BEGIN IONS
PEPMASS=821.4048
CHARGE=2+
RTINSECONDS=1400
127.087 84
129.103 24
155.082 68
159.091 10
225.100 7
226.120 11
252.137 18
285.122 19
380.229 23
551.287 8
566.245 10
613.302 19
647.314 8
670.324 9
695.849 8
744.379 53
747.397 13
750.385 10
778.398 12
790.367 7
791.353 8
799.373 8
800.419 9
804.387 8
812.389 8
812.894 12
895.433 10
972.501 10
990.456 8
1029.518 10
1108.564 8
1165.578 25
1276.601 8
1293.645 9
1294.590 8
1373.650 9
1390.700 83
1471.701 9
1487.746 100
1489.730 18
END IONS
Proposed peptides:
1. GPPPQGGRPQGPPQGQS (99%)
Precursor mass error: -4.2 ppm
Explained intensity: 73%
Bonds covered: 8 of 16
Precursor neutral mass: 1640.795 Da
Peak labels:
| m/z | ion |
|---|---|
| 127.087 | a2 |
| 155.082 | b2 |
| 226.120 | int. PQ |
| 252.137 | b3 |
| 613.302 | y6 |
| 647.314 | y13++ |
| 670.324 | y7 |
| 695.849 | y14++ |
| 744.379 | y15++ |
| 747.397 | b8 |
| 812.894 | precursor-NH3++ |
| 895.433 | y9 |
| 972.501 | b10 |
| 1029.518 | b11 |
| 1108.564 | y11 |
| 1165.578 | y12 |
| 1276.601 | y13-NH3 |
| 1293.645 | y13 |
| 1373.650 | y14-NH3 |
| 1390.700 | y14 |
| 1487.746 | y15 |

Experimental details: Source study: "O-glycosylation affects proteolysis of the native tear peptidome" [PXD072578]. The sample was taken from Homo sapiens. The sample: material: tear fluid; extract: endogenous peptides (10 kDa filtrate). The peptides under study were measured in the absence of a protease digestion step. Fragmentation was carried out by HCD, with Orbitrap Eclipse as the instrument.